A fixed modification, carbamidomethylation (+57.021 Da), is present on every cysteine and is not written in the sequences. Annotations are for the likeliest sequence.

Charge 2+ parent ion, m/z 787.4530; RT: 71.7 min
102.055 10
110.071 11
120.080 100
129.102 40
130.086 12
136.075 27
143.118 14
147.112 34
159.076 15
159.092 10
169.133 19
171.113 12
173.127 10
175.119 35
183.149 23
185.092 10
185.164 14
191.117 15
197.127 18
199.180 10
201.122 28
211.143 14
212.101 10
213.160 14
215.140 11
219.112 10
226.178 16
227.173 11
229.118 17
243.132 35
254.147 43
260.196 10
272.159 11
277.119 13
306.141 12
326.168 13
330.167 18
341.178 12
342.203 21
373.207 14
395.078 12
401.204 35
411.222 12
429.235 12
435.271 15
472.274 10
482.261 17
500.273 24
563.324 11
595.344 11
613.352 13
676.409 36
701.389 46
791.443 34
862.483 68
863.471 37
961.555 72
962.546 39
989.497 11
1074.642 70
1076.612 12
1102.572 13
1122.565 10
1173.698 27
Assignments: imm(F) (120.080), y8 (961.555), y9 (1074.642), y7 (862.483), b3-H2O (254.147), y5 (676.409), b4 (401.204), y1 (175.119), LE internal (243.132), y6 (791.443), SL internal (201.122), y10 (1173.698), b5 (500.273), LEV internal (342.203), SLE internal (330.167), EV internal (229.118), b5-H2O (482.261), y3 (435.271), b2 (159.076), VL-CO internal (185.164), a4 (373.207), VL internal (213.160), VA-CO internal (143.118), b6 (613.352), VA internal (171.113), SLEV internal (429.235), b6-H2O (595.344), LE-CO internal (215.140), b3 (272.159), y4 (563.324), y8-H2O²⁺ (472.274), SL-CO internal (173.127), imm(E) (102.055)
Top candidate: ASLEVLVADLQFLR
Posterior probability: 0.99
Modifications: none
Calculated mass: 1572.8875 Da
Backbone bonds with an ion: 11 of 13
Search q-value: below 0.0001
Observed mass: 1572.891 Da
Stretches of unproven order: A1-S2, F12-L13

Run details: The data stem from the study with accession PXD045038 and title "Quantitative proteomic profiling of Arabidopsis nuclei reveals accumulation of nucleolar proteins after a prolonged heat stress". Organism(s): Arabidopsis thaliana. Sample details: strain: Col-0; material: seedling nuclei; time: 15-day-old seedlings; medium: MS medium with 1% sucrose; extract: nuclear protein extract. The proteins had been digested by trypsin. Instrument of acquisition: Q Exactive Plus.